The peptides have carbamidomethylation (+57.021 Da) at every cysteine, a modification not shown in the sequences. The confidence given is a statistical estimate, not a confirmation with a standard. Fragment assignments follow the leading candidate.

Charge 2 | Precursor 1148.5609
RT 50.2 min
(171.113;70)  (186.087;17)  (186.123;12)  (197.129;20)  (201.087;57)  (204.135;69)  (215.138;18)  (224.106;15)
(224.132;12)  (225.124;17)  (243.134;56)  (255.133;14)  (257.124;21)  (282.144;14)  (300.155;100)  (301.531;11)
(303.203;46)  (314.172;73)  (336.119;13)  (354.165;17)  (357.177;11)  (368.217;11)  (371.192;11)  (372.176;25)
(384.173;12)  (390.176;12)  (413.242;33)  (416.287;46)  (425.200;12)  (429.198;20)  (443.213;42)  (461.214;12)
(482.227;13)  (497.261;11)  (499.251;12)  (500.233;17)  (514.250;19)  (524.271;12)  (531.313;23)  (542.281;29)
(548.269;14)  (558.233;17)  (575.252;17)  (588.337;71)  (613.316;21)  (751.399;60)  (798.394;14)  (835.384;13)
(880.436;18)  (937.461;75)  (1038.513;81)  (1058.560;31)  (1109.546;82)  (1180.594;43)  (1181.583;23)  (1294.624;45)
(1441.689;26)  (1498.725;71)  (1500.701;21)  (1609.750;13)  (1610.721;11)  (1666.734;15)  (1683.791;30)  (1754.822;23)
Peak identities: no assignments
Peptide candidates: no confident match

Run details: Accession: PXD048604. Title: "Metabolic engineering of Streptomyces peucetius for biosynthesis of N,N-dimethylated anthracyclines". Source organism: Streptomyces peucetius subsp. caesius. Protease used: trypsin. Spectra were recorded on Q Exactive HF using HCD fragmentation.